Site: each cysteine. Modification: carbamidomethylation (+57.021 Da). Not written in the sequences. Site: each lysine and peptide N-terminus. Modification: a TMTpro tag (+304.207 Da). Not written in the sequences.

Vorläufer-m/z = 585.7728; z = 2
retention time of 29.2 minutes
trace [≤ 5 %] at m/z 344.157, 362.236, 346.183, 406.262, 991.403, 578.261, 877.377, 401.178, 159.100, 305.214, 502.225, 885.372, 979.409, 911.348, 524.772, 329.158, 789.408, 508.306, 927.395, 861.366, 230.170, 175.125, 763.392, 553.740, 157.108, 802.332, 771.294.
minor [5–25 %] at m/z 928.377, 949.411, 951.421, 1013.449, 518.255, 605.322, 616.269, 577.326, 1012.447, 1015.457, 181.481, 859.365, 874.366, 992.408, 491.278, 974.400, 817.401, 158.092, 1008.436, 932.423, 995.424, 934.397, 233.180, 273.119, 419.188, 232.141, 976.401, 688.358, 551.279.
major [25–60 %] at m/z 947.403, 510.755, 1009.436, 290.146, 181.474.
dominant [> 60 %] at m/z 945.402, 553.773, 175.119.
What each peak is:
175.119  y1 +R
290.146  y2 +D
419.188  y3 +E
362.236  b1 +G
491.278  b2 +E
605.322  b3 +N
157.108  y1-H2O
158.092  y1-NH3
273.119  y2-NH3
401.178  y3-H2O
502.225  y4-CH4SO
616.269  y5-CH4SO
688.358  b4-CH4SO
817.401  b5-CH4SO
932.423  b6-CH4SO
577.326  a3
553.773  precursor-CH4SO++
305.214  tag ion
Candidate: GENM(+15.99)EDR (high, 98%)
PTMs: oxidation on M4
Chemical formula: C39[13C]7H76N12[15N]2O19S
Calculated monoisotopic mass: 1169.5307 Da
Error: +0.3 ppm
Intensity explained: 35%
Species: Mus musculus

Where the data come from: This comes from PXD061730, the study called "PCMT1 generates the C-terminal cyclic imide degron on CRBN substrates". Species in the dataset: Homo sapiens and Mus musculus. Conditions of this sample: run type: fraction series; material: hippocampus; tmt channels: wild type and Crbn knockout mice (4 each); fraction: 4. Proteolysis: trypsin. Spectra were recorded on Orbitrap Eclipse using HCD fragmentation.